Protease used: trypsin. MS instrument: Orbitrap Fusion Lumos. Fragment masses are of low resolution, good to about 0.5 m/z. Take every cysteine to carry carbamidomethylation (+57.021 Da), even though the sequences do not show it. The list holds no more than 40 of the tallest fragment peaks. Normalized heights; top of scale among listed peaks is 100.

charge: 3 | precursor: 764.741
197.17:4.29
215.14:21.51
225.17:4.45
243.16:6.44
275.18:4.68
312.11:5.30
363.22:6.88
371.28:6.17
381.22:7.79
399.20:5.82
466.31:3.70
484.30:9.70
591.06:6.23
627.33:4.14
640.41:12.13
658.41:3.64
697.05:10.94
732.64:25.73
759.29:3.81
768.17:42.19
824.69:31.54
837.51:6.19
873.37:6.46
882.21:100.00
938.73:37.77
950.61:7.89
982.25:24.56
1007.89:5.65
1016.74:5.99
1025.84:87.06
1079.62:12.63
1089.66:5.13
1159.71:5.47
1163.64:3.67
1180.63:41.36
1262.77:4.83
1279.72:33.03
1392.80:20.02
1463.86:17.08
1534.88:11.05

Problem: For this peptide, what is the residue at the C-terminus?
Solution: Lysine, written K.

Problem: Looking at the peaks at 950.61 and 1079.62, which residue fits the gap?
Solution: The residue matching the gap of 129.01 is glutamate (E), residue mass 129.04.

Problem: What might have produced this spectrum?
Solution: ELSSIDLAALVTELNRYEGAK - 0.99

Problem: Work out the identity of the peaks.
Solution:
| m/z | ion |
|---|---|
| 215.14 | a2 |
| 225.17 | b2-H2O |
| 243.16 | b2 |
| 275.18 | y3 |
| 399.20 | b4-H2O |
| 591.06 | y10++ |
| 627.33 | b6-H2O |
| 640.41 | y11++ |
| 697.05 | y12++ |
| 732.64 | y13++ |
| 768.17 | y14++ |
| 824.69 | y15++ |
| 837.51 | y7 |
| 882.21 | y16++ |
| 938.73 | y17++ |
| 950.61 | y8 |
| 982.25 | y18++ |
| 1016.74 | y19-H2O++ |
| 1025.84 | y19++ |
| 1079.62 | y9 |
| 1163.64 | y10-NH3 |
| 1180.63 | y10 |
| 1262.77 | y11-NH3 |
| 1279.72 | y11 |
| 1392.80 | y12 |
| 1463.86 | y13 |
| 1534.88 | y14 |

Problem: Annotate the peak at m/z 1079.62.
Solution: For m/z 1079.62, the assignment is y9: the last 9 residues (ELNRYEGAK), charge 1+.

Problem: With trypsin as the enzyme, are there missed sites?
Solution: 1 missed, following R16.

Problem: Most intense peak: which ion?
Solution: For m/z 882.21, the assignment is y16++: the last 16 residues (DLAALVTELNRYEGAK), charge 2+.

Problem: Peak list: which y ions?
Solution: y3, y7, y8, y9, y10, y11, y12, y13, y14, y15, y16, y17, y18 and y19.